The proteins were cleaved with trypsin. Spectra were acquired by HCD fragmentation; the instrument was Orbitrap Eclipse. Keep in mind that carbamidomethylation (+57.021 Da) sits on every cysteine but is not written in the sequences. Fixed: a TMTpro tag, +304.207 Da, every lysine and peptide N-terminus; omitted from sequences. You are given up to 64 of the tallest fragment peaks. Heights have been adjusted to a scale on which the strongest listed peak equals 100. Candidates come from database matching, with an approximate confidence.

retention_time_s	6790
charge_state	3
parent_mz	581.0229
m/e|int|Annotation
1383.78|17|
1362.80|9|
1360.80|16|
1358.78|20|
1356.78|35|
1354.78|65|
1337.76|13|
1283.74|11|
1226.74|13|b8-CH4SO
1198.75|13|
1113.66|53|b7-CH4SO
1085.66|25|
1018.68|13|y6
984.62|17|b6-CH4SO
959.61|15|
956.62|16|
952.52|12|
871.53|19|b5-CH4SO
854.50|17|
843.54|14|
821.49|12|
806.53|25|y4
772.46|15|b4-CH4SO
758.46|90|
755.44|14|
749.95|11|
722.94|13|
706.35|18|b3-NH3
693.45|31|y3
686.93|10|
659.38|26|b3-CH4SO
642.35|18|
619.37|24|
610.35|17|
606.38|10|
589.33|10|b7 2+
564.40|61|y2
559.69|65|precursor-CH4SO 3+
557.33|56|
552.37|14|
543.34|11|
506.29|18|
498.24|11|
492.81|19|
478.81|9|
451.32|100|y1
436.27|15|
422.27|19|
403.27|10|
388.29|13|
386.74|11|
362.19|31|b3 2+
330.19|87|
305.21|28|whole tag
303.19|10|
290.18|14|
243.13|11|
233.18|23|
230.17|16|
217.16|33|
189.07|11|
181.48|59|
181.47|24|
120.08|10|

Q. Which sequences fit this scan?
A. RM(+15.99)DLVLELK, confident

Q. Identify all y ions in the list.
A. y1, y2, y3, y4 and y6.

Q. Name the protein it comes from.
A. Inositol 1,4,5-trisphosphate-gated calcium channel ITPR1 (ITPR1, Q14643, Homo sapiens), residues 2089 to 2097; the same sequence is also encoded elsewhere (other genes: 1).

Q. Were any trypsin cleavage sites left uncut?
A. No cut occurred after R1, so the count is 1.